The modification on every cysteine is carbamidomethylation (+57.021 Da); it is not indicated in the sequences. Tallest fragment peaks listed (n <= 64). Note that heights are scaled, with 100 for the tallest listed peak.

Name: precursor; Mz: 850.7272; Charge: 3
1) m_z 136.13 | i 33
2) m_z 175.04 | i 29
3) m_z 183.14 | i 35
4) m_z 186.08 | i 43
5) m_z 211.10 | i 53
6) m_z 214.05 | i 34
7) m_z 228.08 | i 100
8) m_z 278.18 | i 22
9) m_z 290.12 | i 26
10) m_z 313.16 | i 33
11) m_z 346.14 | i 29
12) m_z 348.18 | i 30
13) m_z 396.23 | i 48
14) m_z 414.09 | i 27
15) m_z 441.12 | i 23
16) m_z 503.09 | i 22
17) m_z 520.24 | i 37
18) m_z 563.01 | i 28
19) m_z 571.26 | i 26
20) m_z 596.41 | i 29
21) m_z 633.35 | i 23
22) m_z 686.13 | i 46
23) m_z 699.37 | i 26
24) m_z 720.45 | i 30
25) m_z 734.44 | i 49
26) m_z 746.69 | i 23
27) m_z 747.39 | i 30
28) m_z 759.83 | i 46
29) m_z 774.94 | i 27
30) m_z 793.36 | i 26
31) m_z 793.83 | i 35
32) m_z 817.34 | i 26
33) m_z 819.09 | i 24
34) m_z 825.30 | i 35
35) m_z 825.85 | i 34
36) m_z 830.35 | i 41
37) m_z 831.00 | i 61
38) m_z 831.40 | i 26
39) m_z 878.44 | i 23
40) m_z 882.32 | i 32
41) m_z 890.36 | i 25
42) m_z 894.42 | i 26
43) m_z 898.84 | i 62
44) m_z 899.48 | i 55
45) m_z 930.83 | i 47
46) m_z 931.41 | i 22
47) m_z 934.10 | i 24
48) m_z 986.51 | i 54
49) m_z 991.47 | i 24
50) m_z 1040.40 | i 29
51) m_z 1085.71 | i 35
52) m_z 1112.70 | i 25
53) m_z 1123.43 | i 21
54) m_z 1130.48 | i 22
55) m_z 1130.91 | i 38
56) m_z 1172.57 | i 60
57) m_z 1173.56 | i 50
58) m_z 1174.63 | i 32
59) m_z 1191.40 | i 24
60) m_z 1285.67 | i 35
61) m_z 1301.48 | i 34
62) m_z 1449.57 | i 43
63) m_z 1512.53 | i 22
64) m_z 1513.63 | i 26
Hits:
1. LNYDGQPLHFQNTQM[Oxidation]NITEDR: 0.99
Modifications: oxidation on M15; Precursor error: -0.3 ppm; Bond coverage: 12 of 20; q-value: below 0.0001; Protein match: DUF2993 domain-containing protein (Tery_4285, Q10WU3); Protein positions: 130-150; Species: Trichodesmium erythraeum; Observed mass: 2549.160 Da; Residues whose order the peaks leave open: L1-N2, Y3-Q6, F10-N12, T13-Q14, T18-E19
What each peak is: y1 175.04, y2 290.12, y4 520.24, y5 633.35, y6 747.39, y7 894.42, y9 1123.43, y12 1512.53, y13++ 825.30, y14++ 882.32, y15++ 930.83, b2 228.08, b6++ 346.14, b19++ 1130.91, immonium Y 136.13, y12 iso1 1513.63

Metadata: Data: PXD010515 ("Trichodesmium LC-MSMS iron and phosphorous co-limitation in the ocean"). The biological source of the sample is Trichodesmium erythraeum IMS101. The sample: strain: IMS101. The digesting enzyme was trypsin. The instrument used was Orbitrap Fusion. Expect fragment mass errors of up to 0.5 m/z.